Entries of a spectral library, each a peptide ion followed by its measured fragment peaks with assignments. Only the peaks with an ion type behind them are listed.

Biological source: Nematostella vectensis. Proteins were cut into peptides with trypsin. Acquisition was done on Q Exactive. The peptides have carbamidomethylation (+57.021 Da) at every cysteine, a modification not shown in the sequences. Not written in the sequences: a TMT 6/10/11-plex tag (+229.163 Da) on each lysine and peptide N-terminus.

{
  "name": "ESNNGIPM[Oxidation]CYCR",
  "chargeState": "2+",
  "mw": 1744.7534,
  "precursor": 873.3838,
  "productMz": [1323.552, 1008.432, 902.328, 844.434, 841.382, 838.331, 827.407, 816.439, 731.350, 674.328, 658.242, 646.335, 560.287, 498.212, 446.244, 359.212, 335.148, 331.217, 318.122, 230.170, 175.119, 158.092, 136.075, 133.043, 112.087],
  "ab": [16, 14, 12, 100, 61, 76, 9, 70, 86, 21, 14, 13, 16, 12, 17, 66, 12, 39, 20, 91, 69, 15, 9, 19, 17],
  "label": ["y11-CH4SO+", "y8-CH4SO+", "y6+", "b6+", "prec-CH4SO++", "y6-CH4SO+", "b6-NH3+", "a6+", "b5+", "b4+", "y4+", "a4+", "b3+", "y3+", "b2+", "b1+", "y2+", "a1+", "y2-NH3+", "whole tag", "y1+", "y1-NH3+", "imm. Y", "imm. C(cam)", "imm. R-NH3"]
}
Est. probability: 99%

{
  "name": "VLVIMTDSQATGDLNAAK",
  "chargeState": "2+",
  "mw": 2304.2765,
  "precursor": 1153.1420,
  "productMz": [1977.032, 1764.890, 1651.803, 1560.807, 1520.765, 1419.718, 1402.688, 1370.740, 1304.694, 1217.653, 1216.671, 1198.657, 1089.605, 1088.608, 1060.621, 1018.568, 1001.587, 917.523, 886.558, 860.496, 785.510, 745.472, 654.471, 632.390, 626.477, 541.388, 518.348, 513.394, 447.311, 442.321, 414.325, 376.274, 329.237, 301.242, 230.169, 213.159],
  "ab": [6, 17, 25, 8, 16, 12, 3, 3, 24, 6, 8, 4, 18, 7, 3, 16, 20, 19, 12, 7, 34, 40, 67, 23, 5, 99, 21, 14, 25, 92, 6, 49, 68, 31, 100, 4],
  "label": ["y17+", "y15+", "y14+", "b13+", "y13+", "y12+", "y12-NH3+", "b11-H2O+", "y11+", "y10+", "b9+", "b9-H2O+", "y9+", "b8+", "a8+", "y8+", "b7+", "y7+", "b6+", "y6+", "b5+", "y5+", "b4+", "y4+", "a4+", "b3+", "y3+", "a3+", "y2+", "b2+", "a2+", "y1+", "b1+", "a1+", "whole tag", "int(LV)"]
}
Est. probability: 99%

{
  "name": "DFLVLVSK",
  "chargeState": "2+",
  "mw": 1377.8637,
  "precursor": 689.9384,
  "productMz": [1003.598, 975.602, 916.562, 887.607, 817.497, 774.526, 704.413, 680.930, 675.456, 605.346, 577.352, 562.374, 492.262, 464.269, 463.306, 376.274, 345.195, 230.169, 120.080],
  "ab": [9, 2, 3, 2, 6, 4, 9, 6, 6, 10, 12, 4, 5, 2, 6, 35, 6, 100, 4],
  "label": ["b7+", "a7+", "b6+", "y6+", "b5+", "y5+", "b4+", "prec-H2O++", "y4+", "b3+", "a3+", "y3+", "b2+", "a2+", "y2+", "y1+", "b1+", "whole tag", "imm. F"]
}
Est. probability: 99%